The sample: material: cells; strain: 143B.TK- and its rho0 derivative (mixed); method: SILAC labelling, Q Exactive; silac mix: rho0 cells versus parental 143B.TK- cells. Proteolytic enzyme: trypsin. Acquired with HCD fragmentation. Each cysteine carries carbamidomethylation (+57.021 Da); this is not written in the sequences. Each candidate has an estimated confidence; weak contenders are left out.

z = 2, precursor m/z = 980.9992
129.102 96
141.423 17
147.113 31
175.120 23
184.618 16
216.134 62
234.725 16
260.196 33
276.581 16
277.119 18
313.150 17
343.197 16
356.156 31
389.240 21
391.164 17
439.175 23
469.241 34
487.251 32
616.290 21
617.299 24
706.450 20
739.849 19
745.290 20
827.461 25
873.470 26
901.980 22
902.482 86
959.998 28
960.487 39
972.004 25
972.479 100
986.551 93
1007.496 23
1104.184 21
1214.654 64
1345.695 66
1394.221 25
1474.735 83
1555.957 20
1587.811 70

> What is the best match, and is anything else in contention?
[Carbamyl]-DSKLEMEVLENLQELK (confidence 99%)

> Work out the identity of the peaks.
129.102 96 y1-H2O
141.423 17 n/a
147.113 31 y1
175.120 23 n/a
184.618 16 n/a
216.134 62 internal SK
234.725 16 n/a
260.196 33 y2
276.581 16 n/a
277.119 18 n/a
313.150 17 n/a
343.197 16 n/a
356.156 31 b3-H2O
389.240 21 y3
391.164 17 n/a
439.175 23 n/a
469.241 34 b4-H2O
487.251 32 b4
616.290 21 b5
617.299 24 n/a
706.450 20 n/a
739.849 19 n/a
745.290 20 n/a
827.461 25 n/a
873.470 26 y7
901.980 22 y15++
902.482 86 n/a
959.998 28 n/a
960.487 39 n/a
972.004 25 prec-H2O++
972.479 100 prec-NH3++
986.551 93 y8
1007.496 23 n/a
1104.184 21 n/a
1214.654 64 y10
1345.695 66 y11
1394.221 25 n/a
1474.735 83 y12
1555.957 20 n/a
1587.811 70 y13

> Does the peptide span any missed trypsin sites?
1 altogether: after K3.

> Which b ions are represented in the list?
b4 and b5.

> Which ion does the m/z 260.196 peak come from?
m/z 260.196 = y2; the last 2 residues (LK), charge 1+.

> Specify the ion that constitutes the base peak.
mz=972.479; ion=prec-NH3++; description=the whole peptide after loss of ammonia